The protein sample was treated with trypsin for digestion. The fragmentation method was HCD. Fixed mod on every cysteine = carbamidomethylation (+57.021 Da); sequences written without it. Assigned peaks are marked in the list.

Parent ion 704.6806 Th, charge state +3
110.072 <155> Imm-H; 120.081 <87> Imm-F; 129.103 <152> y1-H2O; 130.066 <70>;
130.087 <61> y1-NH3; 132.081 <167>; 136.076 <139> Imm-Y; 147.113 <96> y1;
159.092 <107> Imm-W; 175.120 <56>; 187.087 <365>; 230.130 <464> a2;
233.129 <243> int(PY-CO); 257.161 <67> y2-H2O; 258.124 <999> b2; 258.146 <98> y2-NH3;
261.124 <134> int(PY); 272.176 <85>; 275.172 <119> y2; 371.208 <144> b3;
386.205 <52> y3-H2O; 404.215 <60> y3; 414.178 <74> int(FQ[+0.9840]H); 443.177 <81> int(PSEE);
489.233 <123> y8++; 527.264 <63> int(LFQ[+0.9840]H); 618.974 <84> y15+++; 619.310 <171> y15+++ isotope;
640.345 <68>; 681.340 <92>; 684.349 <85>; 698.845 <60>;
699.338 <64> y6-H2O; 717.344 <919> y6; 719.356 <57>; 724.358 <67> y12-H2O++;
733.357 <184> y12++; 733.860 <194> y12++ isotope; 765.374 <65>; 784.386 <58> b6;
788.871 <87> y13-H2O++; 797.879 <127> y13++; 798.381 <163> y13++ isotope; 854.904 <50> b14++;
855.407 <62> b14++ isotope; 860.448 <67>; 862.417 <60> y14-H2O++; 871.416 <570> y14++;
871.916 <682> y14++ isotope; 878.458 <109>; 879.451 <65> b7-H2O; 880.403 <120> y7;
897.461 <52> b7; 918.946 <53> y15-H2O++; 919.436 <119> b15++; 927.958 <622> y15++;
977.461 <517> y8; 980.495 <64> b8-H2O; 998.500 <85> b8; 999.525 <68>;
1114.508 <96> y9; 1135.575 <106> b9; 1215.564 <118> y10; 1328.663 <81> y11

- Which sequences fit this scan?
  AWLFQ[+0.9840]HLTHPYPSEEQK
Posterior probability: 0.99